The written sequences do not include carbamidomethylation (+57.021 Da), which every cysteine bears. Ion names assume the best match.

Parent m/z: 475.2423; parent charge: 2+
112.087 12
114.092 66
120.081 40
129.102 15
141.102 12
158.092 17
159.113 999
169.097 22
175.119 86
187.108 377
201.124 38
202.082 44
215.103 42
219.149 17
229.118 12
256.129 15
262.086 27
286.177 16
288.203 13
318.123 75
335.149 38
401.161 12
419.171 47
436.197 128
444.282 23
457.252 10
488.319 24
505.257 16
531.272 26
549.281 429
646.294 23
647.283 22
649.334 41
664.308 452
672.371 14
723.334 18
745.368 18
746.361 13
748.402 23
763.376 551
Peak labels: 175.119: y1; 335.149: y2; 436.197: y3; 549.281: y4; 664.308: y5; 763.376: y6; 187.108: b2; 286.177: b3; 158.092: y1-NH3; 318.123: y2-NH3; 419.171: y3-NH3; 531.272: y4-H2O; 646.294: y5-H2O; 647.283: y5-NH3; 745.368: y6-H2O; 169.097: b2-H2O; 159.113: a2; 201.124: int DL-CO; 215.103: int VD; 229.118: int DL; 262.086: int TC; 112.087: imm. R-NH3
Putative IDs:
  SVVDLTCR | almost certain
Chemical formula: C38H68N12O14S
Theoretical neutral mass: 948.4699 Da
Mass error: +0.2 ppm
Intensity explained: 89%
Bonds covered: 6 of 7
Precursor neutral mass: 948.470 Da
Termini: one end was not made by the enzyme
Residues whose order the peaks leave open: S1-V2

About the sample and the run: Source species: Homo sapiens. The digest was prepared with trypsin. Data were collected on Q Exactive HF.